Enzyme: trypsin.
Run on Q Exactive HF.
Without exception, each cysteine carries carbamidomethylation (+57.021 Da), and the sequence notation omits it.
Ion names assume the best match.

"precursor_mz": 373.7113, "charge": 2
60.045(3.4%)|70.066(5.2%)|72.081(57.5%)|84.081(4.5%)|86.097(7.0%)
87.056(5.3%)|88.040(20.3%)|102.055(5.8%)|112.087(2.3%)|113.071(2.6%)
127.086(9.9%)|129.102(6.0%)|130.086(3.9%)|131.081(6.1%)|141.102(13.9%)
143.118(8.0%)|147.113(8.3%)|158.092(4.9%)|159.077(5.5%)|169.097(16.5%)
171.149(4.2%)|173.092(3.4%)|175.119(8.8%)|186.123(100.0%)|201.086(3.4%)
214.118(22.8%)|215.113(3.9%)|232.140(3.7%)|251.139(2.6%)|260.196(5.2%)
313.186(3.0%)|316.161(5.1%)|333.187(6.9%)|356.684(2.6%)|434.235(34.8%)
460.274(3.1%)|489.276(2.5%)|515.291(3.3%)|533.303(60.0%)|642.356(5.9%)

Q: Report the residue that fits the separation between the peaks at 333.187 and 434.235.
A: Observed 101.048, residue mass 101.048, matched to threonine (T).

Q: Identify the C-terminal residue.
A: That is arginine (R).

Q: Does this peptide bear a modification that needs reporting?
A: Nope.

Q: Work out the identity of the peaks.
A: 175.119 [y1] | 232.140 [y2] | 333.187 [y3] | 434.235 [y4] | 533.303 [y5] | 214.118 [b2] | 313.186 [b3] | 158.092 [y1-NH3] | 215.113 [y2-NH3] | 316.161 [y3-NH3] | 87.056 [a1] | 186.123 [a2] | 131.081 [int TG-CO] | 159.077 [int TG] | 72.081 [V immonium] | 112.087 [R-NH3 immonium]

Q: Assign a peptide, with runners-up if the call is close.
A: NVVTTGR (high)

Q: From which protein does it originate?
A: Nucleoside diphosphate kinase 1 (Q39839), residues 80 to 86; the same sequence is also encoded elsewhere (other genes: 5).

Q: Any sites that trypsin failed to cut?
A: There are none.

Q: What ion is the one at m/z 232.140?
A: The peak at m/z 232.140 is the ion y2, which here means the last 2 residues (GR), charge 1+.